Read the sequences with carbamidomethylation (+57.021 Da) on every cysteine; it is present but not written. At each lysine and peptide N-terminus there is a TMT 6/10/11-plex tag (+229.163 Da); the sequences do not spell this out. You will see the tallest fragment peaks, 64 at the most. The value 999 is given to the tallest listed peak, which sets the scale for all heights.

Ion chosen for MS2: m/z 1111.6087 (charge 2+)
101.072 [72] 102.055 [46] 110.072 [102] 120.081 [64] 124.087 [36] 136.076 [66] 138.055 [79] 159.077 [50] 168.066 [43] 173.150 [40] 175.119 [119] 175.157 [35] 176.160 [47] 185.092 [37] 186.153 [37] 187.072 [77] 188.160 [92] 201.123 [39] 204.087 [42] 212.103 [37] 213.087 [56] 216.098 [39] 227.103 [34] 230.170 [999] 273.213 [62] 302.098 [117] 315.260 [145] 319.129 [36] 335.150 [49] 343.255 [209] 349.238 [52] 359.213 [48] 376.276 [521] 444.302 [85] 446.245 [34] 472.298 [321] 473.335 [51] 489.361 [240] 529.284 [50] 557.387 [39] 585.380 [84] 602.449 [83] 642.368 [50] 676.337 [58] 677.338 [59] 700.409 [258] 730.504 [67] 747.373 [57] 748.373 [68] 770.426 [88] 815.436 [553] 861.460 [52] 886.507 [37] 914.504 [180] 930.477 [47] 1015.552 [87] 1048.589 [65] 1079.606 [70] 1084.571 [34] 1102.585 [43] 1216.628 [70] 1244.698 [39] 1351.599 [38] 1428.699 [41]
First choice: LELDDVTSNM[+15.9949]EQIIK [0.99]
Chemical formula: C90[13C]8H166N20[15N]2O33S
Precursor mass error: +5.0 ppm
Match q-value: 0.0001
Identified fragments: 101.072 imm Q; 102.055 imm E; 201.123 internal VT; 230.170 intact tag; 315.260 a1; 343.255 b1; 376.276 y1; 444.302 a2; 472.298 b2; 489.361 y2; 557.387 a3; 585.380 b3; 602.449 y3; 700.409 b4; 730.504 y4; 815.436 b5; 886.507 a6; 914.504 b6; 1015.552 b7; 1079.606 precursor-CH4SO²⁺; 1084.571 b8-H2O; 1102.585 b8; 1216.628 b9; 1244.698 y9-CH4SO; 1428.699 b11-CH4SO

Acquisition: The biological material was derived from Mus musculus. Sample conditions: material: skeletal muscle. The proteins underwent trypsin digestion. Acquired on Q Exactive HF.